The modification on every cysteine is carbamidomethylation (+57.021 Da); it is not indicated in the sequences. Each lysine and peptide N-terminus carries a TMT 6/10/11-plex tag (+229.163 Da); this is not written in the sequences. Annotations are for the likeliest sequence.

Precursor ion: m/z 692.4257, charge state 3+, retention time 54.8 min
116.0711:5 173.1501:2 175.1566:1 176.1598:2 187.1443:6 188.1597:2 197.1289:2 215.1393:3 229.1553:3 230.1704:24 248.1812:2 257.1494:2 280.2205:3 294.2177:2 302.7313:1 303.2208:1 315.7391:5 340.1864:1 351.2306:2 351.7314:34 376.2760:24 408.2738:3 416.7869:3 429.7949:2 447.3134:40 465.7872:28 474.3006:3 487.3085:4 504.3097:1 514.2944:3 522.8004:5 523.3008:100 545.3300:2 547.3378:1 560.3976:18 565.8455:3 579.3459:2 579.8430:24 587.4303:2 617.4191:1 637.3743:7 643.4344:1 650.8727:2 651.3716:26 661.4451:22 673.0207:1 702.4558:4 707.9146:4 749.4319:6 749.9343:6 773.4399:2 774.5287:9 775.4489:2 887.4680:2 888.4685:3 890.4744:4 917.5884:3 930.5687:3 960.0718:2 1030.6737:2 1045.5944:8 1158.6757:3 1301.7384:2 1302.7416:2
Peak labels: 376.2760 = y1 +K; 447.3134 = y2 +A; 560.3976 = y3 +L; 661.4451 = y4 +T; 774.5287 = y5 +L; 917.5884 = y6 +E(+14.02); 1030.6737 = y7 +L; 587.4303 = b1 +K; 294.2177 = b1²⁺; 702.4558 = b2 +D; 351.7314 = b2²⁺; 408.2738 = b3²⁺ +I; 930.5687 = b4 +D; 465.7872 = b4²⁺; 1045.5944 = b5 +D; 523.3008 = b5²⁺; 1158.6757 = b6 +L; 579.8430 = b6²⁺; 1301.7384 = b7 +E(+14.02); 651.3716 = b7²⁺; 707.9146 = b8²⁺ +L; 643.4344 = y4-H2O; 514.2944 = b5-H2O²⁺; 749.4319 = b9-H2O²⁺; 187.1443 = int. LT-CO; 197.1289 = int. LT-H2O; 215.1393 = int. LT; 229.1553 = int. LE(+14.02)-CO; 257.1494 = int. LE(+14.02); 230.1704 = intact tag; 749.9343 = b9-H2O²⁺+i; 1302.7416 = b7+i
First choice: KDIDDLE(+14.02)LTLAK, highly likely
Modified residues: methylation on E7
Elemental formula: C85[13C]12H166N17[15N]3O28
Precursor error: +2.8 ppm
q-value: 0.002
Neutral mass: 2074.255 Da
Residues the ladder does not order: none

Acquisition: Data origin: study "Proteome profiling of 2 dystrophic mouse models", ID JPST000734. The sample analysed here came from Mus musculus. Sample conditions: strain: C57BL/6 background; material: tibialis anterior muscle; health: mixed: healthy and Duchenne muscular dystrophy models; time: 16 weeks of age; multiplexed genotypes: wild type, mdx, mdx52 (3 mice each); fraction: IEF fraction 46. Protease for the digest: trypsin. Instrument: Q Exactive (fragmentation by HCD).